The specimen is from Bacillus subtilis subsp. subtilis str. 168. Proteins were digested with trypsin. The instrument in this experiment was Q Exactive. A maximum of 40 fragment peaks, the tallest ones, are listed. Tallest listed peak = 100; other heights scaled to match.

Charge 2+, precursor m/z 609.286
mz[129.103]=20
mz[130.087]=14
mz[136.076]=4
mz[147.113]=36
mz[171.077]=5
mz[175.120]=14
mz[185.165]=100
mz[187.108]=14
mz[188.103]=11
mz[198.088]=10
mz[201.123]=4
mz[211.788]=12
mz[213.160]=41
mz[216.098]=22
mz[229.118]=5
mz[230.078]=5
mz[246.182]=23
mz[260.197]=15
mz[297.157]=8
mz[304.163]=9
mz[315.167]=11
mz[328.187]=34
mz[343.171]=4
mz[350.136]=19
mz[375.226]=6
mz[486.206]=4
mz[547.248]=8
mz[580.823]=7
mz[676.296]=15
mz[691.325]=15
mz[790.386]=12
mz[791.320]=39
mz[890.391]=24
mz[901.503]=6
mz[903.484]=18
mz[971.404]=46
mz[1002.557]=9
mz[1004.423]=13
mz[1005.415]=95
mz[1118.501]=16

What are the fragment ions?
m/z 175.120: y1
m/z 304.163: y2
m/z 547.248: y4
m/z 676.296: y5
m/z 791.320: y6
m/z 890.391: y7
m/z 1005.415: y8
m/z 1118.501: y9
m/z 213.160: b2
m/z 328.187: b3
m/z 185.165: a2
m/z 201.123: int(LD-CO)
m/z 229.118: int(LD)

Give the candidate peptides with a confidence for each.
VLDVN[Deamidated]ENEER (confidence 99%)

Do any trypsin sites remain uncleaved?
Zero.